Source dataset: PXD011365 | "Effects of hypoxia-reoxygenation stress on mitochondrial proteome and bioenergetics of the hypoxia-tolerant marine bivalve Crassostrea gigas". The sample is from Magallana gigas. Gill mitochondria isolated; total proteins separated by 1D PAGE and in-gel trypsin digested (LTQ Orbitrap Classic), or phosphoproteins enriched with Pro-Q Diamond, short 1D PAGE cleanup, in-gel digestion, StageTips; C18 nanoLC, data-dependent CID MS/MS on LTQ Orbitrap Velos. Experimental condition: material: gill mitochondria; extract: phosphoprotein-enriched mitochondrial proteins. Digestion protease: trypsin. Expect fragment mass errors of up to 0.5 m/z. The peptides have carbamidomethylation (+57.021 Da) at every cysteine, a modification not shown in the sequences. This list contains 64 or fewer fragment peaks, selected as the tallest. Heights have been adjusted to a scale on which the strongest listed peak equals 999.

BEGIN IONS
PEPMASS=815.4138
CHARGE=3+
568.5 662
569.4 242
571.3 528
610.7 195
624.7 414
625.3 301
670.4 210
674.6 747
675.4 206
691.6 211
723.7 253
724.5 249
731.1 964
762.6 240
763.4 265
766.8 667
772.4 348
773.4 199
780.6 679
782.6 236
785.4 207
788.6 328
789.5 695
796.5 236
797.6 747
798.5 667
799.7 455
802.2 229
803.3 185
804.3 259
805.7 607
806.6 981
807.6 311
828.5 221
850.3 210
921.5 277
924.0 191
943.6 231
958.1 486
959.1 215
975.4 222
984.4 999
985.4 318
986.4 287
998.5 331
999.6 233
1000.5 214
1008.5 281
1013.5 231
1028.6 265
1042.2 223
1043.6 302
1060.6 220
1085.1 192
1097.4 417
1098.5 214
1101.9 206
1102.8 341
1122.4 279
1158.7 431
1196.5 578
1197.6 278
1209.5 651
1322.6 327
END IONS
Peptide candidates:
1) KICQPSQGVHIVLPDYYSPDK - 0.99
Chemical formula: C110H170N28O33S
Intensity explained: 35%
Backbone bonds with an ion: 11 of 20
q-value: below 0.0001
Measured neutral mass: 2443.220 Da
Assignments:
984.4 y8
731.1 b13++
674.6 b12++
568.5 b10++
1196.5 y10
958.1 y17++
1158.7 y20++
1097.4 y9
624.7 b11++
772.4 y6
998.5 b9
985.4 y8 iso1
1043.6 b18++
1197.6 y10 iso1
999.6 b9 iso1
802.2 y14++
1098.5 y9 iso1
1101.9 y19++